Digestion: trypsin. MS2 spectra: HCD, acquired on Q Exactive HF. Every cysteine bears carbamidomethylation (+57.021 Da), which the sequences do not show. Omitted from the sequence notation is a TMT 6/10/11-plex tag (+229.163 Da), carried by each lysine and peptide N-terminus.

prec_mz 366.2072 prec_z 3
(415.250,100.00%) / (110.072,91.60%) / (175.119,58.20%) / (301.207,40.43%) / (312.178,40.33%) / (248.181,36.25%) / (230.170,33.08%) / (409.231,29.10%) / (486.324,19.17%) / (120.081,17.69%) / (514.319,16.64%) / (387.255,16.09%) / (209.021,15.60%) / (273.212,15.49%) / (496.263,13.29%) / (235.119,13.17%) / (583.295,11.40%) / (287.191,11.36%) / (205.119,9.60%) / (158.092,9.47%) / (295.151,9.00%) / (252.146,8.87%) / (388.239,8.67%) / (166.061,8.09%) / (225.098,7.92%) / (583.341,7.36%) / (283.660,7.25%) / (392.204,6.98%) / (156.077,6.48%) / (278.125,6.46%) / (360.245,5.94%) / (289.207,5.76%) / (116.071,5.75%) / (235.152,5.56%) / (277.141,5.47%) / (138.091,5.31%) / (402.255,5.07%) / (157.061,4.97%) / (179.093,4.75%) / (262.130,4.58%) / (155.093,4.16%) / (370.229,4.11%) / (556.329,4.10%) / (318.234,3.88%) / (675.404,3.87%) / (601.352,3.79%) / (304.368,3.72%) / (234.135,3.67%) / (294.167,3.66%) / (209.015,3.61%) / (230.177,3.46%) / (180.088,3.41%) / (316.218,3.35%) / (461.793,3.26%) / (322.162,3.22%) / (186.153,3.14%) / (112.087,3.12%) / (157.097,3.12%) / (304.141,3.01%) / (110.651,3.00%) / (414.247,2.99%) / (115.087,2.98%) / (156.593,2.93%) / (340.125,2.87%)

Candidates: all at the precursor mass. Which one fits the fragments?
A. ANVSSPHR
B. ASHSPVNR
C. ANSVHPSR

A

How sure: secure, 99%
Annotation: {"imm. H": 110.072, "imm. R-NH3": 112.087, "y2^2": 156.593, "y1-NH3": 158.092, "y1": 175.119, "y3^2": 205.119, "cleaved tag": 230.170, "int(PH)": 235.119, "a1": 273.212, "y2-H2O": 294.167, "y2-NH3": 295.151, "b1": 301.207, "y2": 312.178, "a2": 387.255, "y3-NH3": 392.204, "y3": 409.231, "b2": 415.250, "a3": 486.324, "y4": 496.263, "b3": 514.319, "y5": 583.295, "b4-H2O": 583.341, "b4": 601.352}